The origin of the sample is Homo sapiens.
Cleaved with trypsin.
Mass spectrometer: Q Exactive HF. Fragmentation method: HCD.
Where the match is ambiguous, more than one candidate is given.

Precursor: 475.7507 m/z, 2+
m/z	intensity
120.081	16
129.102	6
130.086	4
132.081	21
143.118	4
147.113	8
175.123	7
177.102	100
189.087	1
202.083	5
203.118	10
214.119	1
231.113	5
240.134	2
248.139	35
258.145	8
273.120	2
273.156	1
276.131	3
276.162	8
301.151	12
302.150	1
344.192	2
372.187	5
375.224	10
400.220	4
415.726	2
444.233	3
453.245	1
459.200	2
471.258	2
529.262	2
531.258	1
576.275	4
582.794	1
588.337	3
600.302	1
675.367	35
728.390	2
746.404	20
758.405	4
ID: [Carbamidomethyl]-FASNVVEK
Confidence: 90%
Chemical formula: C42H67N11O14
Calculated mass: 949.4869 Da
Precursor error: -0.1 ppm
Share of listed intensity explained: 78%
Bonds covered: 5 of 7
Neutral mass: 949.487 Da
Assigned peaks: 120.081 (imm. F), 129.102 (y1-H2O), 130.086 (y1-NH3), 147.113 (y1), 177.102 (a1), 202.083 (internal SN), 214.119 (internal NV), 248.139 (a2), 258.145 (y2-H2O), 273.120 (internal ASN), 276.131 (b2), 301.151 (internal SNV), 372.187 (internal ASNV), 375.224 (y3), 400.220 (internal SNVV), 459.200 (b4-H2O), 576.275 (b5), 588.337 (y5), 675.367 (y6), 728.390 (y7-H2O), 746.404 (y7)